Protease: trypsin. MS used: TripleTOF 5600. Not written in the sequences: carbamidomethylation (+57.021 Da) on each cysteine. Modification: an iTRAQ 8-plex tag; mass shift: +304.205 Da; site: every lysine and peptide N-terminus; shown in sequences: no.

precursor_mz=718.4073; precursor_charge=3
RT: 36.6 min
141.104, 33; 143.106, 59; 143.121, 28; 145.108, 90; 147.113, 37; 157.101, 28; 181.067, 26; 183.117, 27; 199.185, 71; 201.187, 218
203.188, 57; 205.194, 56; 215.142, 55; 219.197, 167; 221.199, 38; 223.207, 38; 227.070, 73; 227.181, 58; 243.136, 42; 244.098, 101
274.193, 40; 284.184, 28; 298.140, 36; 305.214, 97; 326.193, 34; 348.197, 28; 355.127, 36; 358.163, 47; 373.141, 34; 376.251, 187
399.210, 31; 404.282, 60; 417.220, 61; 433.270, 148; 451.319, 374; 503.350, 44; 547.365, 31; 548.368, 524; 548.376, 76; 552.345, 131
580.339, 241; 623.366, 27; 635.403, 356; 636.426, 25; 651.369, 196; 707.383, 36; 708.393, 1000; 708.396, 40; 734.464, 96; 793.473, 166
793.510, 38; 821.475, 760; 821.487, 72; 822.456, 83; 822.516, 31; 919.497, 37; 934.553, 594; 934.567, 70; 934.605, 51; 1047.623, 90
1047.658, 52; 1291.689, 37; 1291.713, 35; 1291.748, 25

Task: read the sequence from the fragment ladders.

The precursor at m/z 718.4073 with charge 3+ has a neutral mass of 2152.200 Da.

Series: y; read from: C-terminus; start: water plus a proton (19.018):
y1 451.319: +432.301 = K(+304.21)
y2 548.368: +97.049 = P
y3 635.403: +87.035 = S
y4 734.464: +99.061 = V
Mass difference, last y ion to MH+: 1418.74 = a gap, left open

Start at 1.007 (a proton) and follow the b series from the N-terminus:
b1 376.251: +375.244 = A with the terminal +304.21
b2 433.270: +57.019 = G
b3 580.339: +147.069 = F
b4 651.369: +71.030 = A
b5 708.396: +57.027 = G
b6 821.487: +113.091 = L/I
b7 934.567: +113.080 = L/I
b8 1047.658: +113.091 = L/I
b10 1291.713: +244.055 = possibly D + E (order not shown)

Between the cleavages of b 1291.713 and y 734.464, by the precursor mass: 128.04 = Q

Together the steps give AGFAGLLL[gap 244.055]QVSPK, with each open stretch written as its mass. Any L could be I.

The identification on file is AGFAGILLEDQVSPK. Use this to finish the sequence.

244.055 Da is ED, whose residues add up to 244.070.
The whole peptide comes to 2152.235 Da, against 2152.200 measured.

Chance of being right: 99%
Peak identities: 305.214 (intact tag); 358.163 (LED internal); 376.251 (b1); 433.270 (b2); 451.319 (y1); 548.368 (y2); 552.345 (a3); 580.339 (b3); 635.403 (y3); 651.369 (b4); 708.396 (b5); 734.464 (y4); 821.487 (b6); 934.567 (b7); 1047.658 (b8); 1291.713 (b10)